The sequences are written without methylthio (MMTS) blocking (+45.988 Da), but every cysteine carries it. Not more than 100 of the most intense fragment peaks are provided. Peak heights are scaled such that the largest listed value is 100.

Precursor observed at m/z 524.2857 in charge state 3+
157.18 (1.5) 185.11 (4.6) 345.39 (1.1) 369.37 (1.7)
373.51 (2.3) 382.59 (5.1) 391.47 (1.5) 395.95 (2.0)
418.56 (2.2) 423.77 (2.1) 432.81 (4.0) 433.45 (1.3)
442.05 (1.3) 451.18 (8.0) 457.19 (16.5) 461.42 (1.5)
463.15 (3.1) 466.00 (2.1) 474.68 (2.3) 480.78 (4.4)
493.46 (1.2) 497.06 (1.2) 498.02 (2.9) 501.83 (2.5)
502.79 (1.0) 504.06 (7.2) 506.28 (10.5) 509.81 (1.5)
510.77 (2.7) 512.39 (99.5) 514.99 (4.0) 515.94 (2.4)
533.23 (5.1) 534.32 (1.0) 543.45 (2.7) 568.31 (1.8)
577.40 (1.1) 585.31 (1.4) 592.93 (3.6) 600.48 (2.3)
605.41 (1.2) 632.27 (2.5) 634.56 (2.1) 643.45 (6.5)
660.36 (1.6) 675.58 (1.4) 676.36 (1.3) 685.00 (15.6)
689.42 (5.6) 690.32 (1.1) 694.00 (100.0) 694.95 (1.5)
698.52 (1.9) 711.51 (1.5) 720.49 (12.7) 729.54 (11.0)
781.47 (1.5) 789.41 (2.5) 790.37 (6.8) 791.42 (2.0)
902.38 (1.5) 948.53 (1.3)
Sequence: LATTVHSATGVDVTAK (99%)
Modified residues: none | Precursor error: -0.6 ppm | Matched intensity: 51% | Measured neutral mass: 1569.835 Da | Order taken from the database: S7-A8, D12-K16
What each peak is: 533.23 -> y5; 632.27 -> y6; 689.42 -> y7; 790.37 -> y8; 474.68 -> y10^2; 543.45 -> y11^2; 592.93 -> y12^2; 643.45 -> y13^2; 694.00 -> y14^2; 729.54 -> y15^2; 185.11 -> b2; 685.00 -> y14-H2O^2; 720.49 -> y15-H2O^2; 432.81 -> b9-H2O^2; 510.77 -> b11-H2O^2; 457.19 -> y14-H2O^3 or y14-NH3^3; 534.32 -> y5 M+1; 690.32 -> y7 M+1; 791.42 -> y8 M+1

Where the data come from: The sample was obtained from Bemisia tabaci. Sample details: material: whole adult insects; medium: cotton seedlings. Proteolytic enzyme: trypsin. Instrument of acquisition: LTQ Orbitrap Velos. Fragment m/z values are accurate only to about 0.5.